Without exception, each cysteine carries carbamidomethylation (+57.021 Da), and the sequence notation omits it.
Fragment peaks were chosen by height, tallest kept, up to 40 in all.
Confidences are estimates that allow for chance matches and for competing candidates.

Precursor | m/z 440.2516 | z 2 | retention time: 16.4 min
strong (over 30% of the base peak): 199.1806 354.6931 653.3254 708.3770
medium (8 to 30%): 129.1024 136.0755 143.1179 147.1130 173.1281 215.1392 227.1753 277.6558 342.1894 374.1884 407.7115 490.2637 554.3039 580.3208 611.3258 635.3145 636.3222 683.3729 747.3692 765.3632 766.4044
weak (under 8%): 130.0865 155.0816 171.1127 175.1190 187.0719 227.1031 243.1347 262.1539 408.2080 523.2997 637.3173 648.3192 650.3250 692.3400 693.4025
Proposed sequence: LLYGNTAK
Probability: 98%
Mods: none | Formula: C40H66N10O12 | Explained intensity: 30% | Protein match: Large ribosomal subunit protein mL37 (Mrpl37, Q921S7) | Species: Mus musculus | Order taken from the database: G4-A7
Peak identities: 129.1024 [y1-H2O] | 130.0865 [y1-NH3] | 136.0755 [immonium Y] | 147.1130 [y1] | 199.1806 [a2] | 227.1753 [b2] | 490.2637 [y5] | 635.3145 [y6-H2O] | 653.3254 [y6] | 766.4044 [y7]

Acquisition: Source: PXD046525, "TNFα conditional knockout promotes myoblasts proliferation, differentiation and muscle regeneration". The biological material was derived from Mus musculus. The sample: material: primary myoblasts; genotype: floxed control (Tnf flox); time: 2 days differentiation; extract: nuclear protein fraction. The digesting enzyme was trypsin. The measurements used Orbitrap Exploris 480 as the mass spectrometer and HCD for fragmentation.